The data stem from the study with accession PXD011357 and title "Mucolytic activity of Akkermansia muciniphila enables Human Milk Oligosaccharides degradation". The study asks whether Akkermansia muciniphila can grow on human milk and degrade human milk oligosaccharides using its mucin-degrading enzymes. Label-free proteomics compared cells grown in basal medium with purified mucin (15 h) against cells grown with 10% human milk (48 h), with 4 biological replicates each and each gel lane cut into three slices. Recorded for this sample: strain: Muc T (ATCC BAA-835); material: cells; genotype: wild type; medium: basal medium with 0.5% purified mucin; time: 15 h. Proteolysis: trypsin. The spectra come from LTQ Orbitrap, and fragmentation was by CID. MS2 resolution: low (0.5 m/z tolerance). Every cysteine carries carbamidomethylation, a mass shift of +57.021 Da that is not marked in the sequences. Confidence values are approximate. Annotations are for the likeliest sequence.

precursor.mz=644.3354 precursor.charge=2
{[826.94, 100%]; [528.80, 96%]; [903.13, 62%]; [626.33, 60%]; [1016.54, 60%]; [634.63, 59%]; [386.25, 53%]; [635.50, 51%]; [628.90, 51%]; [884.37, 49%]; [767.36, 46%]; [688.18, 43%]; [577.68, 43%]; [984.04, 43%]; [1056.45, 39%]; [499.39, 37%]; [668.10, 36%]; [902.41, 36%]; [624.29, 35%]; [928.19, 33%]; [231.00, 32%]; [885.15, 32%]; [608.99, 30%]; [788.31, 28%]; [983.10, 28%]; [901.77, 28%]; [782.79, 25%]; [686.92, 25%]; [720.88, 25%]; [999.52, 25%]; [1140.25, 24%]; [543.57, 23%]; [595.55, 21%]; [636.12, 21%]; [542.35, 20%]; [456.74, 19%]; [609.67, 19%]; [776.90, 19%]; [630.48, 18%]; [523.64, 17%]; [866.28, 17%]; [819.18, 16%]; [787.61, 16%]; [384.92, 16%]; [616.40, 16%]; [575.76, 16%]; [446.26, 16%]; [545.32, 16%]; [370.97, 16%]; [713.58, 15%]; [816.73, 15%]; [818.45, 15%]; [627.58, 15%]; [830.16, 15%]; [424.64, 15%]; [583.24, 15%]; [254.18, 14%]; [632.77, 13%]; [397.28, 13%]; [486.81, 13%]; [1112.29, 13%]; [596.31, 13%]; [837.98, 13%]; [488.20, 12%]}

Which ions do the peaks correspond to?
386.25 is y4; 499.39 is y5; 1016.54 is y9; 608.99 is y11++; 545.32 is b5; 902.41 is b8; 999.52 is b9; 254.18 is b3-H2O

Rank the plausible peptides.
  ASILCDEIPAAK, 0.99

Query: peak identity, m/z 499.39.
m/z 499.39 = y5; the last 5 residues (IPAAK), charge 1+.

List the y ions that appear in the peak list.
y4, y5, y9 and y11.

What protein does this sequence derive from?
Transporter, hydrophobe/amphiphile efflux-1 (HAE1) family (Amuc_2030, B2UP69), residues 645 to 656.